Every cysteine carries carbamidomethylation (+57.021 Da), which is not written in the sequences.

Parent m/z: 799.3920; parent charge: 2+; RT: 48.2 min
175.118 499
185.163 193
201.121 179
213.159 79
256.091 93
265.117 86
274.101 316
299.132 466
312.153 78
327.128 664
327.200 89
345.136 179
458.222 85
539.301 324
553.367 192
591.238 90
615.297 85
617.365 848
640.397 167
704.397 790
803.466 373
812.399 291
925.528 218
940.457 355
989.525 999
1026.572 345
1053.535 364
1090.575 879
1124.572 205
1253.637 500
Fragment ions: 256.091 [b3-H2O+] | 265.117 [YT internal] | 274.101 [b3+] | 327.128 [b4-H2O+] | 345.136 [b4+] | 553.367 [y5-CH4SO+] | 591.238 [b6-H2O+] | 617.365 [y5+] | 640.397 [y6-CH4SO+] | 704.397 [y6+] | 803.466 [y7+] | 925.528 [y9-CH4SO+] | 989.525 [y9+] | 1026.572 [y10-CH4SO+] | 1090.575 [y10+] | 1253.637 [y11+]
Call: ESGAYTGEVSPLM(ox)LK, probability 99%
Modifications: oxidation on M13; Molecular formula: C69H112N16O25S; Bonds covered: 7 of 14; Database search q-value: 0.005; Precursor neutral mass: 1596.769 Da; Order not fixed by the main ion series: E1-G3, G7-E8, P11-K15

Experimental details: Enzyme used for proteolysis: trypsin. Measurements were performed with Q Exactive as the instrument.